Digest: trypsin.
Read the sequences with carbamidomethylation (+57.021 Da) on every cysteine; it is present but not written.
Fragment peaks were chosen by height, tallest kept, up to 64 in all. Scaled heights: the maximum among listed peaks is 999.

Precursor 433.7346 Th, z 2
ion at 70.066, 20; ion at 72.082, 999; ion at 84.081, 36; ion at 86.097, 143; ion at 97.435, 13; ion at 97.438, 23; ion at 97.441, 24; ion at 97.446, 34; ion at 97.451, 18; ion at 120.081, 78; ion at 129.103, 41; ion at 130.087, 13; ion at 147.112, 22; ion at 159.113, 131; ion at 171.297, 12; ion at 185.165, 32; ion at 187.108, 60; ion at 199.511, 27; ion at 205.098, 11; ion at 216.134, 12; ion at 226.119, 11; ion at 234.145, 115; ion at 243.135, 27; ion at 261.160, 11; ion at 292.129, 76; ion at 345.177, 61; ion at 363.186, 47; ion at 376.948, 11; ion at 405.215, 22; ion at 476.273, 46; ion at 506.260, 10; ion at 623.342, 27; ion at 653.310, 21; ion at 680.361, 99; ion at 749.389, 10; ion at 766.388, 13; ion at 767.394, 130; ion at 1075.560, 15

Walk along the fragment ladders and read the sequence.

Given a precursor m/z of 433.7346 and a charge of 2+, the neutral mass equals 865.455 Da.

The y series goes from the C-terminus, and its starting value is water plus a proton (19.018):
y1 147.112: +128.094 = K
y2 234.145: +87.033 = S
y3 363.186: +129.041 = E
y4 476.273: +113.087 = L/I
y5 623.342: +147.069 = F
y6 680.361: +57.019 = G
y7 767.394: +87.033 = S
End of the y ladder to MH+: 99.07 = V

VSGFLESK matches; calculated mass 865.455 Da. Telling L from I takes more than these masses.

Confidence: firm, 99%
Peak assignments:
147.112 y_1
234.145 y_2
363.186 y_3
476.273 y_4
623.342 y_5
680.361 y_6
767.394 y_7
187.108 b_2
129.103 y_1-H2O
130.087 y_1-NH3
345.177 y_3-H2O
749.389 y_7-H2O
226.119 b_3-H2O
159.113 a_2
216.134 a_3
205.098 internal GF
243.135 internal LE
261.160 internal FL
292.129 internal SGF
405.215 internal SGFL
72.082 imm. V
84.081 imm. K-NH3
86.097 imm. L/I
120.081 imm. F